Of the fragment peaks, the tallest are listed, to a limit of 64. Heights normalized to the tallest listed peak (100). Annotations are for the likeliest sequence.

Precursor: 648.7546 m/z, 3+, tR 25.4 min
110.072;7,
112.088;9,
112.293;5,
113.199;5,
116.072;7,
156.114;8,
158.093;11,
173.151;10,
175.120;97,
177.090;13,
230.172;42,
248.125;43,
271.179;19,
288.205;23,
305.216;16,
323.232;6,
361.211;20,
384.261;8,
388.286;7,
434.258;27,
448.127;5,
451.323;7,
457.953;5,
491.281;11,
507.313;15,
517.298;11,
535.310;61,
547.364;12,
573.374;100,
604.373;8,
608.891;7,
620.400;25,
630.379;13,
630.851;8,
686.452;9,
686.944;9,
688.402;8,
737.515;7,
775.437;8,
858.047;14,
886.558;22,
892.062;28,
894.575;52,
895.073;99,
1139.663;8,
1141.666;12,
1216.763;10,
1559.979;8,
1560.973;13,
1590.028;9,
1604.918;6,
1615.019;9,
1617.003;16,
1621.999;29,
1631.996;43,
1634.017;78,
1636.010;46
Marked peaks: {"175.120": "y1", "288.205": "y2", "573.374": "y5", "688.402": "y6", "775.437": "y7", "604.373": "y8^2+", "737.515": "b1", "686.452": "b4^2+", "158.093": "y1-NH3", "271.179": "y2-NH3", "112.088": "imm(R-NH3)", "305.216": "tag ion"}
Sequences that fit:
1. (tmtpro)-K(tmtpro)K(tmtpro)SDALTLR - 99%
PTMs: a TMTpro tag on the N-terminus, a TMTpro tag on K1 and a TMTpro tag on K2
Molecular formula: C68[13C]21H157N17[15N]6O23
Calculated monoisotopic mass: 1943.2349 Da
Share of listed intensity explained: 26%
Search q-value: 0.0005
Source protein: V-type proton ATPase subunit D (Atp6v1d, P57746)
Position in protein: 35-43
Order not fixed by the main ion series: A5-T7

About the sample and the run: The sample derives from Mus musculus. Sample conditions: material: medial prefrontal cortex. The protease here was trypsin. These spectra were measured on Orbitrap Fusion Lumos.